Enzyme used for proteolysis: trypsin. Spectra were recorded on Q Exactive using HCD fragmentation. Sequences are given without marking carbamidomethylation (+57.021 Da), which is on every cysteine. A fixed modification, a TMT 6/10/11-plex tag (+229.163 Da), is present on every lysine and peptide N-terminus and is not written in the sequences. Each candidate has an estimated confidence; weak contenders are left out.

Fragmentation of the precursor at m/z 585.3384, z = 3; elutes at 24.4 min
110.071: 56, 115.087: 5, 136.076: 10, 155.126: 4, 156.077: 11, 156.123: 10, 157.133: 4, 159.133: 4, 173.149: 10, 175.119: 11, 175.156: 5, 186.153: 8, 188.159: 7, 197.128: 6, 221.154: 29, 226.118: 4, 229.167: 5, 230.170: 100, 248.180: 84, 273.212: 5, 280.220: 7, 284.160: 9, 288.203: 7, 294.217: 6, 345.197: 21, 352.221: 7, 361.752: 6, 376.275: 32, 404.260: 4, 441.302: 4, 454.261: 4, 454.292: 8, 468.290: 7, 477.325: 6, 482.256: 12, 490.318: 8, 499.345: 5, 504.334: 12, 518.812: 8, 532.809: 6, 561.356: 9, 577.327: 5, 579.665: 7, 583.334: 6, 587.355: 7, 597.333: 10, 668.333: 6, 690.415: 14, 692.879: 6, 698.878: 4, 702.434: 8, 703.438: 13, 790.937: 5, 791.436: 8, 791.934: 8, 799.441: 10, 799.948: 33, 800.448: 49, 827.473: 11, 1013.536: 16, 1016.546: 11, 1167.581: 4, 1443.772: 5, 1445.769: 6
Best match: KYGQEEANK
How sure: fairly confident
Formula: C69[13C]12H131N16[15N]3O23
Theoretical neutral mass: 1752.9979 Da
Mass error: -2.6 ppm
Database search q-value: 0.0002
Measured neutral mass: 1752.993 Da
What each peak is:
376.275 y1+
490.318 y2+
561.356 y3+
1167.581 y8+
294.217 b1++
404.260 b3++
468.290 b4++
532.809 b5++
597.333 b6++
579.665 prec-NH3+++
136.076 imm Y
230.170 intact tag